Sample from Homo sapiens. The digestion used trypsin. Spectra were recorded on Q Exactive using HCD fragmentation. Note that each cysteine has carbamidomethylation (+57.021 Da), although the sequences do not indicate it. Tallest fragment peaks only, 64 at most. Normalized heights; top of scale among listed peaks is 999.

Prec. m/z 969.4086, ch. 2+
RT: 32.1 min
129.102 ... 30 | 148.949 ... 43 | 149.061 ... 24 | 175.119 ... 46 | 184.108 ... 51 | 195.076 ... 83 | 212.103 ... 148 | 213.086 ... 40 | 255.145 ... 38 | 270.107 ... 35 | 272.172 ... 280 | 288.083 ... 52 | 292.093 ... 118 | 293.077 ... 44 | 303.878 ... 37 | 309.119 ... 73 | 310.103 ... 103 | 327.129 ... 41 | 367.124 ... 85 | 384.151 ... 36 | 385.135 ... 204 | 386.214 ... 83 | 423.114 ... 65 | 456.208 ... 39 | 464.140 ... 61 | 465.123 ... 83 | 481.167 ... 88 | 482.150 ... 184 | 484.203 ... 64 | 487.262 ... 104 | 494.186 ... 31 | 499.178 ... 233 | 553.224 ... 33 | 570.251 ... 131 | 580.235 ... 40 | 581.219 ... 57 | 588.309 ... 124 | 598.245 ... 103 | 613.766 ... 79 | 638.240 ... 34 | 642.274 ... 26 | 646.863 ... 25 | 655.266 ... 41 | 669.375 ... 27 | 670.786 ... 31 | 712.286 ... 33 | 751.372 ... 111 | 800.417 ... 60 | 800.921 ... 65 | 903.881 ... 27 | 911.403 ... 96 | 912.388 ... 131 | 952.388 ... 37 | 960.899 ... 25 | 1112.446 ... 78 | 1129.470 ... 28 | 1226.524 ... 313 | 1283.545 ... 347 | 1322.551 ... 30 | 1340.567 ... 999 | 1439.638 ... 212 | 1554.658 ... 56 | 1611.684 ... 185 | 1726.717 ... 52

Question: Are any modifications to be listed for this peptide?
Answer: Yes, it carries dioxidation on W10.

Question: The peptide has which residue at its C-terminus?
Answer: Residue: arginine (R).

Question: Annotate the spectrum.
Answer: 175.119 -> y1, 184.108 -> a2, 195.076 -> b2-NH3, 212.103 -> b2, 213.086 -> int(PD), 255.145 -> y2-NH3, 270.107 -> int(PDG), 272.172 -> y2, 288.083 -> int(DGD), 309.119 -> b3-H2O, 310.103 -> b3-NH3, 327.129 -> b3, 367.124 -> b4-NH3, 384.151 -> b4, 385.135 -> int(PDGD), 386.214 -> y3, 481.167 -> b5-H2O, 482.150 -> b5-NH3, 484.203 -> int(PDGDV), 487.262 -> y4, 499.178 -> b5, 570.251 -> a6, 580.235 -> b6-H2O, 581.219 -> b6-NH3, 588.309 -> y5, 598.245 -> b6, 613.766 -> y9^2, 638.240 -> b7-NH3, 642.274 -> y10^2, 655.266 -> b7, 670.786 -> y11^2, 712.286 -> b8, 751.372 -> y6, 911.403 -> y7, 912.388 -> y16^2, 960.899 -> parent-NH3^2, 1112.446 -> y8-NH3, 1129.470 -> y8, 1226.524 -> y9, 1283.545 -> y10, 1322.551 -> y11-H2O, 1340.567 -> y11, 1439.638 -> y12, 1554.658 -> y13, 1611.684 -> y14, 1726.717 -> y15

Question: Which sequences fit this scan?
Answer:
#1 NPDGDVGGPW(diox)CYTTNPR - 0.90

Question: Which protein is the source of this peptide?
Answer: Plasminogen (PLG, P00747), residues 533 to 549.

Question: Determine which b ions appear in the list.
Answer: b2, b3, b4, b5, b6, b7 and b8.